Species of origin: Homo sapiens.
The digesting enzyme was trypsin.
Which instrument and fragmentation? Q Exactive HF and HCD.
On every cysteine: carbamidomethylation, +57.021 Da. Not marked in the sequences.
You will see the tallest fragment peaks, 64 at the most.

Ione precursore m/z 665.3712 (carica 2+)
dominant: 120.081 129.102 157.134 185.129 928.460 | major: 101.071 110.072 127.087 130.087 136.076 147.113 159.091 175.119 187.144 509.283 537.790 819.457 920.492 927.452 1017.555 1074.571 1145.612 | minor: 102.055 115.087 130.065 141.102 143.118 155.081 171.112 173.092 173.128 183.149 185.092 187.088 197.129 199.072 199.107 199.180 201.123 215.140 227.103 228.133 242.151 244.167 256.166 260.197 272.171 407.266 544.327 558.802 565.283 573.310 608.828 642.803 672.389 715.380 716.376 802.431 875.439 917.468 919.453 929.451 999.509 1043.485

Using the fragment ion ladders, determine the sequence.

Neutral precursor mass: 1328.728 Da, from m/z 665.3712 at charge 2+.

The y ladder begins at 19.018 (water plus a proton) and is read from the C-terminus:
y1 147.113: +128.095 = K
y2 260.197: +113.084 = L/I
y3 407.266: +147.069 = F
y4 544.327: +137.061 = H
y5 672.389: +128.062 = Q
y6 819.457: +147.068 = F
y7 920.492: +101.035 = T
y8 1017.555: +97.063 = P
y9 1074.571: +57.016 = G
y10 1145.612: +71.041 = A
MH+ minus the last y ion: 184.12 = a gap (could be A + L/I, in either order)

Reading from the N-terminal end, the b series starts at a proton (1.007):
b2 185.129: +184.122 = a gap (could be A + L/I, in either order)
b3 256.166: +71.037 = A

Together the steps give [gap 184.122]AGPTFQHFLK, with each open stretch written as its mass. Each L may be isoleucine.

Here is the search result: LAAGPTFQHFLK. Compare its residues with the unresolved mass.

184.122 = LA (calculated 184.121)
Calculated mass 1328.724 Da; observed 1328.728 Da.

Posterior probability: 99%
Annotated peaks: imm. Q = 101.071; imm. H = 110.072; imm. F = 120.081; internal-GP-CO = 127.087; y1-H2O = 129.102; y1-NH3 = 130.087; y1 = 147.113; internal-GP = 155.081; a2 = 157.134; internal-PT-CO = 171.112; b2 = 185.129; internal-PT = 199.107; b3 = 256.166; y2 = 260.197; y3 = 407.266; y8²⁺ = 509.283; y9²⁺ = 537.790; y4 = 544.327; y10²⁺ = 573.310; y11²⁺ = 608.828; y5 = 672.389; y6-NH3 = 802.431; y6 = 819.457; y7 = 920.492; y8 = 1017.555; y9 = 1074.571; y10 = 1145.612